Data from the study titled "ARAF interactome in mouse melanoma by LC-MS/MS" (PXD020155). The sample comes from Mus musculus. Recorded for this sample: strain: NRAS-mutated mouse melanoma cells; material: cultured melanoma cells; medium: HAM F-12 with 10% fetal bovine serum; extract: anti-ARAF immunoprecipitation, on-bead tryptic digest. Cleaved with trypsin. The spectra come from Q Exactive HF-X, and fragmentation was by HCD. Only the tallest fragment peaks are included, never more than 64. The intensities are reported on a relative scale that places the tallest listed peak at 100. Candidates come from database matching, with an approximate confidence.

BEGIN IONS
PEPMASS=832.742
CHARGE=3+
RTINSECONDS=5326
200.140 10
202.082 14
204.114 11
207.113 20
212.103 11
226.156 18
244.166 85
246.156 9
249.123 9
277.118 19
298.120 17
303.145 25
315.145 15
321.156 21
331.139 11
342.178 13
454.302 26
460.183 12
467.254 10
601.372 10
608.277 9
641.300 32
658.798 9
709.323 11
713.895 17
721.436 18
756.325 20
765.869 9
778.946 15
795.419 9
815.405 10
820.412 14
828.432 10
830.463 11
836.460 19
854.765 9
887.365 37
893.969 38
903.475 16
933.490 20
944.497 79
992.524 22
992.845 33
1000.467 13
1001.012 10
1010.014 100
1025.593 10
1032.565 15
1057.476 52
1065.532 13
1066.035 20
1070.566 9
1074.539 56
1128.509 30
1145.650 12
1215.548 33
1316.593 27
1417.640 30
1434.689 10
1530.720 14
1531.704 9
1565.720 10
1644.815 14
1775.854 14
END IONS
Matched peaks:
m/z 202.082: b3
m/z 226.156: y2-H2O
m/z 244.166: y2
m/z 249.123: int. FE-CO
m/z 277.118: int. FE
m/z 331.139: b4-H2O
m/z 454.302: y4
m/z 460.183: b5-H2O
m/z 601.372: y5
m/z 721.436: y13^2
m/z 778.946: y14^2
m/z 836.460: y15^2
m/z 893.969: y16^2
m/z 944.497: y17^2
m/z 1001.012: y18-H2O^2
m/z 1010.014: y18^2
m/z 1065.532: y19-H2O^2
m/z 1066.035: y19-NH3^2
m/z 1074.539: y19^2
Candidates, best first:
1. GGSFEMTDDDSAIRALTQFPLPK: very high
Calculated monoisotopic mass: 2495.2002 Da | Matched intensity: 43% | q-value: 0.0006 | Measured neutral mass: 2495.204 Da | Stretches of unproven order: G1-S3, S11-Q18, P20-L21, P22-K23
Likely interfering peptide: WQNNLLPSRQFGFIVLTTSAGIMDHEEAR [z=4] - y2 246.156, b2 315.145, y5 641.300, y6 756.325, y7 887.365, y9 1057.476, y10 1128.509, y11 1215.548, y12 1316.593, y13 1417.640, y14 1530.720